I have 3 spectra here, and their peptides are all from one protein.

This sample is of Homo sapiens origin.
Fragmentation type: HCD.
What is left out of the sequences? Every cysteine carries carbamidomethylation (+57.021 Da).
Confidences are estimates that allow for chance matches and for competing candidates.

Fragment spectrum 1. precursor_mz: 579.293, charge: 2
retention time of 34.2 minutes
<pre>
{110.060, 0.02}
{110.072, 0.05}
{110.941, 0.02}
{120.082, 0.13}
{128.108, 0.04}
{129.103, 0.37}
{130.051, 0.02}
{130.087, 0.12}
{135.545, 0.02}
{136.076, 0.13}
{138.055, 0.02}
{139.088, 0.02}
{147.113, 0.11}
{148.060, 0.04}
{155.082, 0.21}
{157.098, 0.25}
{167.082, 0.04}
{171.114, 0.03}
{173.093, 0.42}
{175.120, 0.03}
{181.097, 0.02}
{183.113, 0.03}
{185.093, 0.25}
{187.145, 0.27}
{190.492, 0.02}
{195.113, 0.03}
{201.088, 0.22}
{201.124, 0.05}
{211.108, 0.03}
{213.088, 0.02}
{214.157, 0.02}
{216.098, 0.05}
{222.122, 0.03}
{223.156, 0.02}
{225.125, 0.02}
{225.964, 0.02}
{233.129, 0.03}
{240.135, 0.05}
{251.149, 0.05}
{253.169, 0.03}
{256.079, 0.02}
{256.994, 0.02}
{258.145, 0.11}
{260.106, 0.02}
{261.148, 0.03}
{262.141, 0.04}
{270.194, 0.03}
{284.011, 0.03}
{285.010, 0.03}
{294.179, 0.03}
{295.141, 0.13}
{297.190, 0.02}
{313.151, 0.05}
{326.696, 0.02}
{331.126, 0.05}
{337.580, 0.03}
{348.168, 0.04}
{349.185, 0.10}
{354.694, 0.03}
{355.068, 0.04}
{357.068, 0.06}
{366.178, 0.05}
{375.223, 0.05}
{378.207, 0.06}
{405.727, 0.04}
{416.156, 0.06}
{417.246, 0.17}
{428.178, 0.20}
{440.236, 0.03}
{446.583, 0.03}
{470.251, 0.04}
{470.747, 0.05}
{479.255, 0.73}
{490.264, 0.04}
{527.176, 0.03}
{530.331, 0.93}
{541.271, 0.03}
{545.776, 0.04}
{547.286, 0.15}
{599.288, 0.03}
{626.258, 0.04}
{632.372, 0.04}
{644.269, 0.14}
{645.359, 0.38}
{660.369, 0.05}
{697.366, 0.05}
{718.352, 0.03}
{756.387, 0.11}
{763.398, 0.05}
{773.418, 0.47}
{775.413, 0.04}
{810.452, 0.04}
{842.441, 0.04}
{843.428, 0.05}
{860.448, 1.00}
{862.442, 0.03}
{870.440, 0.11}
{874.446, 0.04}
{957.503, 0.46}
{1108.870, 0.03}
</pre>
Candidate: AEPSQDLRLE (very strong, 99%)
Ions assigned:
| m/z | ion |
|---|---|
| 148.060 | y(1) +E |
| 261.148 | y(2) +L |
| 417.246 | y(3) +R |
| 530.331 | y(4) +L |
| 645.359 | y(5) +D |
| 773.418 | y(6) +Q |
| 860.448 | y(7) +S |
| 957.503 | y(8) +P |
| 479.255 | y(8)++ |
| 201.088 | b(2) +AE |
| 130.051 | y(1)-H2O |
| 756.387 | y(6)-NH3 |
| 378.207 | y(6)-H2O++ |
| 842.441 | y(7)-H2O |
| 843.428 | y(7)-NH3 |
| 470.251 | y(8)-H2O++ |
| 173.093 | a(2) |
| 157.098 | PS-CO internal |
| 167.082 | PS-H2O internal |
| 185.093 | PS internal |
| 216.098 | SQ internal |
| 270.194 | LR internal |
| 295.141 | PSQ-H2O internal |
| 313.151 | PSQ internal |
| 331.126 | SQD internal |
| 428.178 | PSQD internal |
| 697.366 | PSQDLR internal |

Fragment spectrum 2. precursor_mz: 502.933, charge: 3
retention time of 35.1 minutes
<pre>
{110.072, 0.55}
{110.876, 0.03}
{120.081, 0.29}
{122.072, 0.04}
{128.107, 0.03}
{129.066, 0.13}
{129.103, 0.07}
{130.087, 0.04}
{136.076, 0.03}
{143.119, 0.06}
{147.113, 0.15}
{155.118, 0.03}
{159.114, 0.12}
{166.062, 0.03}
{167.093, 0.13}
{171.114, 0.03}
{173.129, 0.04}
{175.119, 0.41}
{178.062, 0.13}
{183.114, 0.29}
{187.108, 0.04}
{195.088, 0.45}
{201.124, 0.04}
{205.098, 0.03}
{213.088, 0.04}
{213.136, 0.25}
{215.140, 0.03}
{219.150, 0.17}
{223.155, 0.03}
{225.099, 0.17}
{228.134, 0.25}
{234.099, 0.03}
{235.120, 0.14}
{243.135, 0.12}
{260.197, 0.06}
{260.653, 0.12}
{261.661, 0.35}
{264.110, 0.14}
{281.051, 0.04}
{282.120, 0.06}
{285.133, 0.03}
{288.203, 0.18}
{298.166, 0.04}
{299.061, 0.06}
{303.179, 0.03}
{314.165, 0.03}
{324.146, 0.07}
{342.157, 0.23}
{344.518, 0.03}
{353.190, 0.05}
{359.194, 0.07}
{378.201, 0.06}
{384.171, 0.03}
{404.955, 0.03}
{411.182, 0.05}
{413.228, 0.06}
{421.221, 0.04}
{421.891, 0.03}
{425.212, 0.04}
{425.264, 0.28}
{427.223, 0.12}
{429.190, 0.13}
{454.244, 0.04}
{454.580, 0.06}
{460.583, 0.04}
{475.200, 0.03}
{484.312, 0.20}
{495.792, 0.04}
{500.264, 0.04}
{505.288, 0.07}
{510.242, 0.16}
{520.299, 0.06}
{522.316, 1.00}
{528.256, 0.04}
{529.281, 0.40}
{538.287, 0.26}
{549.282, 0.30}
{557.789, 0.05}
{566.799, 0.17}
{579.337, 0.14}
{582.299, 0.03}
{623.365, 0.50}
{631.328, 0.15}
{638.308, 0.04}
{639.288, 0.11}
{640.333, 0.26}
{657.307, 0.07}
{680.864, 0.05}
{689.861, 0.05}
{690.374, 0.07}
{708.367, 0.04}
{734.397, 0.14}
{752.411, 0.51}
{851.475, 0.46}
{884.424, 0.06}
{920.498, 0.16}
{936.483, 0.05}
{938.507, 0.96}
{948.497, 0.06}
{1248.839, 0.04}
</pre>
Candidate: GAVFGHSVETPHIR (very strong, 99%)
Ions assigned:
| m/z | ion |
|---|---|
| 175.119 | y(1) +R |
| 288.203 | y(2) +I |
| 425.264 | y(3) +H |
| 213.136 | y(3)++ |
| 522.316 | y(4) +P |
| 261.661 | y(4)++ |
| 623.365 | y(5) +T |
| 752.411 | y(6) +E |
| 851.475 | y(7) +V |
| 938.507 | y(8) +S |
| 538.287 | y(9)++ +H |
| 566.799 | y(10)++ +G |
| 640.333 | y(11)++ +F |
| 427.223 | y(11)+++ |
| 689.861 | y(12)++ +V |
| 129.066 | b(2) +GA |
| 228.134 | b(3) +V |
| 378.201 | b(8)++ |
| 884.424 | b(9) +E |
| 505.288 | y(4)-NH3 |
| 303.179 | y(5)-H2O++ |
| 734.397 | y(6)-H2O |
| 920.498 | y(8)-H2O |
| 529.281 | y(9)-H2O++ |
| 557.789 | y(10)-H2O++ |
| 631.328 | y(11)-H2O++ |
| 680.864 | y(12)-H2O++ |
| 638.308 | b(7)-H2O |
| 143.119 | AV-CO internal |
| 159.114 | SV-CO internal |
| 167.093 | GH-CO internal |
| 171.114 | AV internal |
| 187.108 | SV internal |
| 195.088 | GH internal |
| 205.098 | FG internal |
| 225.099 | HS internal |
| 235.120 | PH internal |
| 264.110 | GHS-H2O internal |
| 282.120 | GHS internal |
| 342.157 | FGH internal |
| 429.190 | FGHS internal |
| 110.072 | imm. H |
| 120.081 | imm. F |

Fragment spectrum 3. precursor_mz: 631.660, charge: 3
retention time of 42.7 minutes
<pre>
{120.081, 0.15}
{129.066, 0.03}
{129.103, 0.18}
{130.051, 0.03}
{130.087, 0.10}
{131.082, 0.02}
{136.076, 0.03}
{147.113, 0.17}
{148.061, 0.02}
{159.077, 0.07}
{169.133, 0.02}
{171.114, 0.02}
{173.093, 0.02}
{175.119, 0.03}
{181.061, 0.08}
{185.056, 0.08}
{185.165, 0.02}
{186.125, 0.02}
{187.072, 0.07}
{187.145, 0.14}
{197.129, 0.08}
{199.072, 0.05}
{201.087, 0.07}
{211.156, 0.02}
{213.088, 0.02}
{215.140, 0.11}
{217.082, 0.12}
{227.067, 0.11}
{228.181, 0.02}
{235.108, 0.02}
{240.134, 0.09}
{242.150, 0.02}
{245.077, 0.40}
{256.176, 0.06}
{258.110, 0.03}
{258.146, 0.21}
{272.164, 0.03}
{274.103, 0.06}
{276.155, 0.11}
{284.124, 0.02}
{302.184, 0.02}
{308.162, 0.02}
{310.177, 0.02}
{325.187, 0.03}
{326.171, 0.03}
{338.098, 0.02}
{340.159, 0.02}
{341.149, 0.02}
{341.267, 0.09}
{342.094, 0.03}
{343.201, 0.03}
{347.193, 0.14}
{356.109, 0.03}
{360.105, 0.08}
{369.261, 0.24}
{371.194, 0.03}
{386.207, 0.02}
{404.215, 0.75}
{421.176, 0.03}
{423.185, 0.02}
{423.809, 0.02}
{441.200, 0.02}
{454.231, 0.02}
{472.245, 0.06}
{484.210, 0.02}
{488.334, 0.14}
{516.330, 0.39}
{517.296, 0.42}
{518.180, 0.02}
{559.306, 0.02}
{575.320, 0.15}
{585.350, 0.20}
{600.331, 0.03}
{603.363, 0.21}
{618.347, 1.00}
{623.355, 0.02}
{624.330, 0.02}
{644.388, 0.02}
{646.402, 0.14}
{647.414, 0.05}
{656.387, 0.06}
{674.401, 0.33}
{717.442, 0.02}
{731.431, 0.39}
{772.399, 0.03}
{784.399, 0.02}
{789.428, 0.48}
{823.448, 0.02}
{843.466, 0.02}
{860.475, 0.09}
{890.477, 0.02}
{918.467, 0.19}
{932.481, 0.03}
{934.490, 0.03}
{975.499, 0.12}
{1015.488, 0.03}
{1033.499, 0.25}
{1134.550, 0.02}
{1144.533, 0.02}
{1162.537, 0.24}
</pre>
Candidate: RVLFSADEDEITIGAEK (very strong, 99%)
Ions assigned:
| m/z | ion |
|---|---|
| 147.113 | y(1) +K |
| 276.155 | y(2) +E |
| 347.193 | y(3) +A |
| 404.215 | y(4) +G |
| 517.296 | y(5) +I |
| 618.347 | y(6) +T |
| 731.431 | y(7) +I |
| 860.475 | y(8) +E |
| 975.499 | y(9) +D |
| 256.176 | b(2) +RV |
| 369.261 | b(3) +L |
| 516.330 | b(4) +F |
| 603.363 | b(5) +S |
| 302.184 | b(5)++ |
| 674.401 | b(6) +A |
| 789.428 | b(7) +D |
| 918.467 | b(8) +E |
| 1033.499 | b(9) +D |
| 1162.537 | b(10) +E |
| 129.103 | y(1)-H2O |
| 130.087 | y(1)-NH3 |
| 258.146 | y(2)-H2O |
| 386.207 | y(4)-H2O |
| 600.331 | y(6)-H2O |
| 585.350 | b(5)-H2O |
| 656.387 | b(6)-H2O |
| 772.399 | b(7)-NH3 |
| 1015.488 | b(9)-H2O |
| 1144.533 | b(10)-H2O |
| 228.181 | a(2) |
| 341.267 | a(3) |
| 488.334 | a(4) |
| 646.402 | a(6) |
| 890.477 | a(8) |
| 1134.550 | a(10) |
| 129.066 | GA internal |
| 131.082 | SA-CO internal |
| 159.077 | SA internal |
| 171.114 | IG internal |
| 173.093 | AE-CO internal |
| 187.072 | AD internal |
| 187.145 | IT-CO internal |
| 197.129 | IT-H2O internal |
| 201.087 | AE internal |
| 215.140 | IT internal |
| 217.082 | DE-CO internal |
| 227.067 | DE-H2O internal |
| 235.108 | FS internal |
| 242.150 | IGA internal |
| 245.077 | DE internal |
| 258.110 | GAE internal |
| 274.103 | SAD internal |
| 342.094 | DED-H2O internal |
| 343.201 | TIGA internal |
| 360.105 | DED internal |
| 371.194 | IGAE internal |
| 120.081 | imm. F |

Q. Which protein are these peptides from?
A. Zeta-sarcoglycan (SGCZ, Q96LD1).

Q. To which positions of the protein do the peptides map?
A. RVLFSADEDEITIGAEK (149-165), GAVFGHSVETPHIR (173-186), AEPSQDLRLE (187-196).

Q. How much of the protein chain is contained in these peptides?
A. 41 of the 299 residues, or 14%.